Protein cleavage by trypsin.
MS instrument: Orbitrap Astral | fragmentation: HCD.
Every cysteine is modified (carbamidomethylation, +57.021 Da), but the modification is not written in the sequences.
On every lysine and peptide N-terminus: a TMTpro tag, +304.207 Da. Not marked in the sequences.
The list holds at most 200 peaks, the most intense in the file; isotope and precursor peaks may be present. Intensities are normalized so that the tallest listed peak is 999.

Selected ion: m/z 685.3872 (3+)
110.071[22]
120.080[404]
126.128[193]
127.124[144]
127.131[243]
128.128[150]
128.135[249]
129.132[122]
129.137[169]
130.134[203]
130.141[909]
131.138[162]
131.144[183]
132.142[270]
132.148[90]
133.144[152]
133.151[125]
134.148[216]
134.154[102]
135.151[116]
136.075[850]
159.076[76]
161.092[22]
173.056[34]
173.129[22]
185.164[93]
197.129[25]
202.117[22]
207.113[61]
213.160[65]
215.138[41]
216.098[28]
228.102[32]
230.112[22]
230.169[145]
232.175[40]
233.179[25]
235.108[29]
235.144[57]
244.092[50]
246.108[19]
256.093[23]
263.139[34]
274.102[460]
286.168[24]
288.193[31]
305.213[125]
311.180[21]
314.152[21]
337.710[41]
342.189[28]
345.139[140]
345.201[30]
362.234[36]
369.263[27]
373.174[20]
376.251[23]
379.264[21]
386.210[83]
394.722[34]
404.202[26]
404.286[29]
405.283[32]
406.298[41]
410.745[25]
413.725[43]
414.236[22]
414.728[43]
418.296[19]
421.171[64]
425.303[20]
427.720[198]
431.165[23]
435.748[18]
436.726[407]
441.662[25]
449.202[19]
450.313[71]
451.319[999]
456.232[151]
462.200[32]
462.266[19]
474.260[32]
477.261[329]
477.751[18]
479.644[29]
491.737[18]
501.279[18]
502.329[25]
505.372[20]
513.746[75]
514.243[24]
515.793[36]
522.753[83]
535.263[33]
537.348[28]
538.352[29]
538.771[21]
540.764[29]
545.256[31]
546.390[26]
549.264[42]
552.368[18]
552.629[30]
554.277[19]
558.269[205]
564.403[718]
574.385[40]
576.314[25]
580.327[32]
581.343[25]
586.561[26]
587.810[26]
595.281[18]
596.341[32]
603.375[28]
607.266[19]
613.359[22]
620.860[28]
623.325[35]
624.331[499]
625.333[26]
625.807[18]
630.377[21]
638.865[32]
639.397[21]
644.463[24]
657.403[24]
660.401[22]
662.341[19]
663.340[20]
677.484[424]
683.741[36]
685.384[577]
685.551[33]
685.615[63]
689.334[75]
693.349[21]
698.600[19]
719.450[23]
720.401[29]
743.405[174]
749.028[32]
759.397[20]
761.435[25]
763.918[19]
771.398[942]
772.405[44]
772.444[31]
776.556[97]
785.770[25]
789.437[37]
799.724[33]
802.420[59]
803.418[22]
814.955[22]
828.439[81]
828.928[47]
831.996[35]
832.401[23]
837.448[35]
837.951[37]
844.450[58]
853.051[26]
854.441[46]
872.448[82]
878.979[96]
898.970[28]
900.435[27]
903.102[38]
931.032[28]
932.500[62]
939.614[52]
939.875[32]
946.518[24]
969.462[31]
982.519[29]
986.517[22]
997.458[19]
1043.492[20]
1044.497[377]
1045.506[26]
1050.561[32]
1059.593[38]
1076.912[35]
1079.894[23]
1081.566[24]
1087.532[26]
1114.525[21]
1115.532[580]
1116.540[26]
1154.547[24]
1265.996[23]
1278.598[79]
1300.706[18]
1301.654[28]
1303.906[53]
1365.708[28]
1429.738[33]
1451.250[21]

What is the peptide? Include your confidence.
1. GDFFTGDAYVILK	confident

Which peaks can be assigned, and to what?
- 120.080: F immonium
- 126.128: reporter
- 127.124: reporter
- 127.131: reporter
- 128.128: reporter
- 128.135: reporter
- 129.132: reporter
- 129.137: reporter
- 130.134: reporter
- 130.141: reporter
- 131.138: reporter
- 131.144: reporter
- 132.142: reporter
- 132.148: reporter
- 133.144: reporter
- 133.151: reporter
- 134.148: reporter
- 134.154: reporter
- 135.151: reporter
- 136.075: Y immonium
- 159.076: int(TG)
- 173.056: int(GD)
- 185.164: int(VI-CO)
- 207.113: int(AY-CO)
- 213.160: int(VI)
- 235.108: int(AY)
- 235.144: int(YV-CO)
- 244.092: int(GDA)
- 256.093: int(TGD-H2O)
- 263.139: int(YV)
- 274.102: int(TGD)
- 305.213: cleaved tag
- 345.139: int(TGDA)
- 362.234: b1
- 421.171: int(FTGD)
- 449.202: int(DAYV)
- 451.319: y1
- 477.261: b2
- 546.390: y2-H2O
- 564.403: y2
- 596.341: a3
- 624.331: b3
- 625.333: b3 M+1
- 677.484: y3
- 685.384: precursor+++
- 743.405: a4
- 771.398: b4
- 772.405: b4 M+1
- 776.556: y4
- 789.437: y11++
- 844.450: a5
- 854.441: b5-H2O
- 872.448: b5
- 939.614: y5
- 1044.497: b7
- 1045.506: b7 M+1
- 1087.532: a8
- 1115.532: b8
- 1116.540: b8 M+1
- 1278.598: b9

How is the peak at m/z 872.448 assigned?
That's b5 at m/z 872.448, in other words the first 5 residues (GDFFT), charge 1+.

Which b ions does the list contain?
b1, b2, b3, b4, b5, b7, b8 and b9.